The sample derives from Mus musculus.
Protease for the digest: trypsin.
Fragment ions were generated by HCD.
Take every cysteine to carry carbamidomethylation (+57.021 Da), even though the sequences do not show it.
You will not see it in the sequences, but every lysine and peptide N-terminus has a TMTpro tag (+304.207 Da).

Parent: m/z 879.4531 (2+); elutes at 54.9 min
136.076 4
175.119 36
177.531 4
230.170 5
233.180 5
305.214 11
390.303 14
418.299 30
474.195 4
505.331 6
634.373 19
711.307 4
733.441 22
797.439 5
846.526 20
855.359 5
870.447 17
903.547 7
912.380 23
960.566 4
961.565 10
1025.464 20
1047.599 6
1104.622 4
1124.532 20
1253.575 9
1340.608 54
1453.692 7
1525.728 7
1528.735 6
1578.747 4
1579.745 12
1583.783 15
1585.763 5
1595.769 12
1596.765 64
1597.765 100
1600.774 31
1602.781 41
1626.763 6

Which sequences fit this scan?
ISEVLGGSGYNSDR
How sure: almost certain, 99%

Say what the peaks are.
ion	m/z
immonium Y	136.08
y1	175.12
cleaved tag	305.21
a1	390.30
b1	418.30
y4-NH3	474.20
b2	505.33
b3	634.37
y6	711.31
b4	733.44
b5	846.53
y8	855.36
precursor-H2O²⁺	870.45
b6	903.55
y9	912.38
b7	960.57
y10	1025.46
b8	1047.60
b9	1104.62
y11	1124.53
y12	1253.58
y13	1340.61
b13	1583.78